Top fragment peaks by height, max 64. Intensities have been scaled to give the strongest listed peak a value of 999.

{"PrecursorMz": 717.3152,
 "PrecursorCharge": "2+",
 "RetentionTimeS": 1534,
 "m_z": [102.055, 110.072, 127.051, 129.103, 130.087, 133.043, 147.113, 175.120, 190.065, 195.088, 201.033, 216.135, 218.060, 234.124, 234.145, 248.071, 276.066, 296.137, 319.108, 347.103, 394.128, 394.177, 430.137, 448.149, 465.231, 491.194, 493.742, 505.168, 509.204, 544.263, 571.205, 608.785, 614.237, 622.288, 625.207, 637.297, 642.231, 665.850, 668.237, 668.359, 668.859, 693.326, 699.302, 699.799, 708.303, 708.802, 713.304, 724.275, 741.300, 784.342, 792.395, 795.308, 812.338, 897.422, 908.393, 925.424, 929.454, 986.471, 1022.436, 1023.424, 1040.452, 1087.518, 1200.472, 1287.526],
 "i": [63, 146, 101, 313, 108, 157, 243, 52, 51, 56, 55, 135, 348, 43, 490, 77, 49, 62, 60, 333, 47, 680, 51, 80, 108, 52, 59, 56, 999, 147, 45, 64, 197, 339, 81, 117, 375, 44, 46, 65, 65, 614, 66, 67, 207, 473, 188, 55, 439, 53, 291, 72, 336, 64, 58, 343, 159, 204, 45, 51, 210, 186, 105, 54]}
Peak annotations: 147.113 y1, 234.145 y2, 394.177 y3, 509.204 y4, 622.288 y5, 693.326 y6, 792.395 y7, 929.454 y8, 465.231 y8++, 986.471 y9, 493.742 y9++, 1087.518 y10, 544.263 y10++, 608.785 y11++, 637.297 y12++, 218.060 b2, 347.103 b3, 448.149 b4, 505.168 b5, 642.231 b6, 741.300 b7, 812.338 b8, 925.424 b9, 1040.452 b10, 1200.472 b11, 129.103 y1-H2O, 130.087 y1-NH3, 216.135 y2-H2O, 491.194 y4-H2O, 430.137 b4-H2O, 1022.436 b10-H2O, 1023.424 b10-NH3, 133.043 a1, 190.065 a2, 319.108 a3, 614.237 a6, 713.304 a7, 784.342 a8, 897.422 a9, 708.303 parent-H2O++, 708.802 parent-NH3++, 195.088 internal GH, 248.071 internal C[+57.0215]S, 276.066 internal N[+0.9840]C[+57.0215], 296.137 internal TGH, 102.055 E immonium, 110.072 H immonium
Candidate: C[+57.0215]GETGHVAIN[+0.9840]C[+57.0215]SK
Reliability: secure, 99%
Mass error: +5.8 ppm | Matched intensity: 91% | Cleavages seen: 12 of 12 | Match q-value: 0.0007 | Protein match: CCHC-type zinc finger nucleic acid binding protein (CNBP, P62633) | Location: 140-152

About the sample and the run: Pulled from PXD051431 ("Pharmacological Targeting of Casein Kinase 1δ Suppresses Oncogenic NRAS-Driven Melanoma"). The sample is from Homo sapiens. Sample details: strain: SK-MEL-103; material: cells; treatment: bait: empty vector (FLAG-S); extract: tandem affinity purification (anti-FLAG then S-protein). Digestion enzyme: trypsin. The measurements used Q Exactive as the mass spectrometer and HCD for fragmentation.